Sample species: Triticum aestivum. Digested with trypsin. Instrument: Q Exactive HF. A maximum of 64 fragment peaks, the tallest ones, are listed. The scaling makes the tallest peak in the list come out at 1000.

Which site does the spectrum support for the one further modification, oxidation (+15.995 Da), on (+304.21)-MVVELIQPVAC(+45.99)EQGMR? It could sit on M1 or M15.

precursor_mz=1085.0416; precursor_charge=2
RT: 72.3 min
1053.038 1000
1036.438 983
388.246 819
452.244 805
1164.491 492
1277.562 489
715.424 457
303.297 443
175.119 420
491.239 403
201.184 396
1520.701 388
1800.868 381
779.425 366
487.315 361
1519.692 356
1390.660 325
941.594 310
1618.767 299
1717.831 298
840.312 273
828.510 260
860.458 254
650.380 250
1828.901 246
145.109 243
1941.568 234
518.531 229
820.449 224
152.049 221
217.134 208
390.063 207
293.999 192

It is M1, and not M15, that fits b1 at 452.244, y9 at 1036.438 and y10 at 1164.491. Modified at M1: (+304.21)-M(+15.99)VVELIQPVAC(+45.99)EQGMR.

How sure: 99%
Annotation:
y1	175.12
b1	452.24
b2-CH4SO	487.32
y4	491.24
b3	650.38
b4-CH4SO	715.42
b4	779.43
b5-CH4SO	828.51
y7	840.31
b6-CH4SO	941.59
y9	1036.44
precursor-CH4SO^2	1053.04
y10	1164.49
y11	1277.56
y12	1390.66
y13	1519.69
y13+i	1520.70
y14	1618.77
y15	1717.83